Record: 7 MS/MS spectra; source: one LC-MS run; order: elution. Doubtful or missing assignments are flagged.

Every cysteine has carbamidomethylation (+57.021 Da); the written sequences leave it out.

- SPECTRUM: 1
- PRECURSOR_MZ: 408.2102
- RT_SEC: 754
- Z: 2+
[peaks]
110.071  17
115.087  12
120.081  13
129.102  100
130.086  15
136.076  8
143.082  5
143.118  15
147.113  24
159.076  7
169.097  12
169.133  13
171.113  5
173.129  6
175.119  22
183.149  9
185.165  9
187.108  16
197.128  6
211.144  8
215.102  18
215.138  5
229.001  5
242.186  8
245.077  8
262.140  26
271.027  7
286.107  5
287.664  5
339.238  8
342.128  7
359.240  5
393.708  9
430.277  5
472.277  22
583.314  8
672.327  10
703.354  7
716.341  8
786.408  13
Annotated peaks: {"y2 +KD": 262.140, "y4 +PL": 472.277, "y6 +DE": 716.341, "b2 +VD": 215.102, "y5-H2O": 583.314, "a2": 187.108}
Candidate: VDEPLKD (more likely than not)

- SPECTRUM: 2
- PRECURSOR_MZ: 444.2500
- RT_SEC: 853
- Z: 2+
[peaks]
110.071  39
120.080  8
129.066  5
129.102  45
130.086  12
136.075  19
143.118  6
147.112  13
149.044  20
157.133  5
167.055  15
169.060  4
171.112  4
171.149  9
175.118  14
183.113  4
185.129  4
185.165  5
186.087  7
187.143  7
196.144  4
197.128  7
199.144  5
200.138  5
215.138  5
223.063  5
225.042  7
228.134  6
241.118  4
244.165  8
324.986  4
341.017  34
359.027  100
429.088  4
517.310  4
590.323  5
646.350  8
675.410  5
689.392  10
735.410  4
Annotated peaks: {"y1 +R": 175.118, "y5": 517.310, "y6 +E": 646.350}
Candidate: QIESAAIR (about even)

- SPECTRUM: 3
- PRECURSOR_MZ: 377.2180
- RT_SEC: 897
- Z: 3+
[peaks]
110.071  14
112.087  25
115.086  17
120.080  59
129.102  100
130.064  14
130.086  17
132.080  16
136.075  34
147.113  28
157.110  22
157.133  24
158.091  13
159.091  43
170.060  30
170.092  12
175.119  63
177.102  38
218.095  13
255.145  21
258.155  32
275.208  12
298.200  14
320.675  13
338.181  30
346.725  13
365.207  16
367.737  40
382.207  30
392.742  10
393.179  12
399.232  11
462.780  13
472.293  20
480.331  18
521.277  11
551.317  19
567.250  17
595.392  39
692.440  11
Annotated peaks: {"y1 +K": 147.113, "y3 +MD": 393.179, "y4 +K": 521.277, "b4": 399.232, "y1-H2O": 129.102, "y1-NH3": 130.086, "b4-NH3": 382.207}
Candidate: KGVNPLKMDK (highly likely)
Modified residues: none
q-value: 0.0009
Order not fixed by the main ion series: K1-N4, P5-L6, M8-D9

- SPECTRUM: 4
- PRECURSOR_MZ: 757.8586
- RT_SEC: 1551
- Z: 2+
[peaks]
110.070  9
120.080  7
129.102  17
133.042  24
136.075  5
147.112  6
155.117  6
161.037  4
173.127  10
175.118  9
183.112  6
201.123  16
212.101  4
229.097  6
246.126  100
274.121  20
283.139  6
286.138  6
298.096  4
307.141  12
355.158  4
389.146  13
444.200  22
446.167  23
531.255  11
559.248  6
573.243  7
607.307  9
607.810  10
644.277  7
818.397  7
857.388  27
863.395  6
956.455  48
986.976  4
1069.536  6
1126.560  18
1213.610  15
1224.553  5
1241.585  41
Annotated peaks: {"y1 +K": 147.112, "y2 +C": 307.141, "y3 +H": 444.200, "y4 +E": 573.243, "y5 +A": 644.277, "y7 +VN": 857.388, "y8 +V": 956.455, "y9 +I": 1069.536, "y10 +G": 1126.560, "y11 +D": 1241.585, "b2 +CI": 274.121, "b3 +D": 389.146, "b4 +G": 446.167, "b5 +I": 559.248, "y1-H2O": 129.102, "y11-NH3": 1224.553, "a1": 133.042, "a2": 246.126, "a5": 531.255, "internal-IDG": 286.138, "internal-HC": 298.096, "imm. H": 110.070}
Candidate: CIDGIVVNAEHCK (almost certain)
Modified residues: only the fixed ones
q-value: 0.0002
Order not fixed by the main ion series: C1-I2, V7-N8

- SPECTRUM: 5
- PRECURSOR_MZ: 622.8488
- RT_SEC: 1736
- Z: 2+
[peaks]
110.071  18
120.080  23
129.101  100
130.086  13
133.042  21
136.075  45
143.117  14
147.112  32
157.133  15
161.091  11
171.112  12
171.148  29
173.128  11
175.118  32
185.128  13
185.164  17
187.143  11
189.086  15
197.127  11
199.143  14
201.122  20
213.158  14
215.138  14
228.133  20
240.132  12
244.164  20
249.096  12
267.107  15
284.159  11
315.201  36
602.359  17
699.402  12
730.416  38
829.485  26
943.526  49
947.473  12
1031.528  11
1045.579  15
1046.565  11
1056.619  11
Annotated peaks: {"y1 +R": 175.118, "y5": 602.359, "y6 +Q": 730.416, "y7 +V": 829.485, "y8 +N": 943.526, "y9 +I": 1056.619, "b2 +ST": 189.086, "b3-H2O": 284.159, "a2": 161.091}
Candidate: STINVQNSLIR (highly likely)
Modified residues: none
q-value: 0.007
Order not fixed by the main ion series: S1-T2, N7-I10

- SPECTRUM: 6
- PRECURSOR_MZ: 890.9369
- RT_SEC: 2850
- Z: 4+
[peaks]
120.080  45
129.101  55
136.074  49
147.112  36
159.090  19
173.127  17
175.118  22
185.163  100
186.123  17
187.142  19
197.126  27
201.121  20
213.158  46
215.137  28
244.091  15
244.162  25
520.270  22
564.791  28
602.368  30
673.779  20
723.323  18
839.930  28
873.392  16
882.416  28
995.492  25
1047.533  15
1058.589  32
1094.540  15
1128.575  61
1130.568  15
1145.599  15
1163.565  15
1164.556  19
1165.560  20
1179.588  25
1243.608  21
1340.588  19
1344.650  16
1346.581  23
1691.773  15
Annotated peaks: {"y1 +K": 147.112, "y5": 602.368, "y9": 1128.575, "y9++": 564.791, "y10 +D": 1243.608, "y11 +T": 1344.650, "y14 +TDM": 1691.773, "b2 +IV": 213.158, "y1-H2O": 129.101, "a2": 185.163, "internal-AGD": 244.091, "imm. W": 159.090}
Candidate: IVDSAAEMDRVQAGDVLVTDMTDPNWEPVMKK (about even)

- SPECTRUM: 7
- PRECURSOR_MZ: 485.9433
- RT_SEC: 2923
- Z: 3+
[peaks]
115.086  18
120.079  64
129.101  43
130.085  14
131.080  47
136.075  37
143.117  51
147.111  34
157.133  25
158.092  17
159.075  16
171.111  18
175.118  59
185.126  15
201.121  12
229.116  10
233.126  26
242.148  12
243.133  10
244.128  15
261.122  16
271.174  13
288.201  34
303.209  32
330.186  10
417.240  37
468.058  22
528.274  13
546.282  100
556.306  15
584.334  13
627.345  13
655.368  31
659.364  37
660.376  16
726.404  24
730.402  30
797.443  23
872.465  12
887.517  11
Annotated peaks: {"y1 +R": 175.118, "y2 +L": 288.201, "y3 +E": 417.240, "y4 +E": 546.282, "y5 +I": 659.364, "y5++": 330.186, "y6 +A": 730.402, "y8 +AA": 872.465, "b2 +GI": 171.111, "b5++ +DKA": 243.133, "b6 +V": 584.334, "b7 +A": 655.368, "b8 +A": 726.404, "b9 +A": 797.443, "y1-NH3": 158.092, "y2-NH3": 271.174, "y4-H2O": 528.274, "a2": 143.117, "internal-AI-CO": 157.133, "internal-AI": 185.126, "internal-ID-CO": 201.121, "internal-ID": 229.116, "internal-AVA": 242.148, "internal-DK": 244.128}
Candidate: GIDKAVAAAIEELR (almost certain)
Modified residues: none
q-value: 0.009
Order not fixed by the main ion series: G1-I2, D3-A5

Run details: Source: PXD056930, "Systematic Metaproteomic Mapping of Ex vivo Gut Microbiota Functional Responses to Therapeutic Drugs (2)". The study tests how 312 therapeutic compounds affect the metaproteomes of six ex vivo cultured human gut microbiota, looking at functional redundancy and antimicrobial resistance proteins. This deposit holds two label-free runs from the drug-screen plates. Digestion protease: trypsin. Note that the data were acquired on Orbitrap Exploris 480 with HCD fragmentation.